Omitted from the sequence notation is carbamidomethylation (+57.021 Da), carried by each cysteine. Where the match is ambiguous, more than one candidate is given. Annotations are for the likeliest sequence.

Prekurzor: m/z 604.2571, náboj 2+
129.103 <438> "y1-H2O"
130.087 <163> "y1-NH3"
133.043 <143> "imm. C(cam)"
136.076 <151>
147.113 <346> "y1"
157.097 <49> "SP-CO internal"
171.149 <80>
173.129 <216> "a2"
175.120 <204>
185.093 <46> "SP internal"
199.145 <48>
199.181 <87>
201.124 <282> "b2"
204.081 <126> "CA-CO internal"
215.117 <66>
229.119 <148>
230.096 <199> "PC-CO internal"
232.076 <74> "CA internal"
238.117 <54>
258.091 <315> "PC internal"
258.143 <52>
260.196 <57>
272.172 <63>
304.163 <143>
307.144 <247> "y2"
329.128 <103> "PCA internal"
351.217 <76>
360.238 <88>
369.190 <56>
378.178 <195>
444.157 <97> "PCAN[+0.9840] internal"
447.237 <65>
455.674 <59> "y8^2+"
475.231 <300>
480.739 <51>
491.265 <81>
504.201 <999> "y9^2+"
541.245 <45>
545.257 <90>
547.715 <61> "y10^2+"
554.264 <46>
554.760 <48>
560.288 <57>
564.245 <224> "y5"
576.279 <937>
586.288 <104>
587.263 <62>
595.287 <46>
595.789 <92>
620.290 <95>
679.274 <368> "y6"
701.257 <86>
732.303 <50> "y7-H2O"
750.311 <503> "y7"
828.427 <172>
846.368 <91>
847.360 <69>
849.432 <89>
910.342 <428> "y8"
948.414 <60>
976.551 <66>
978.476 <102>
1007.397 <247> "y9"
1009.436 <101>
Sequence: LSPCAN[+0.9840]GAECK [very strong]
Elemental formula: C47H78N14O19S2
Monoisotopic mass: 1206.5009 Da
Matched intensity: 56%
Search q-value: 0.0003

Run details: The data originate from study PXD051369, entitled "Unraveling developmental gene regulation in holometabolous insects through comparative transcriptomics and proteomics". Sample organism: Bombyx mori. Conditions of this sample: material: whole animal; time: pupa, day 3 post-pupation; stage: pupa. The digest was prepared with trypsin. MS instrument: Orbitrap Exploris 480 | fragmentation: HCD.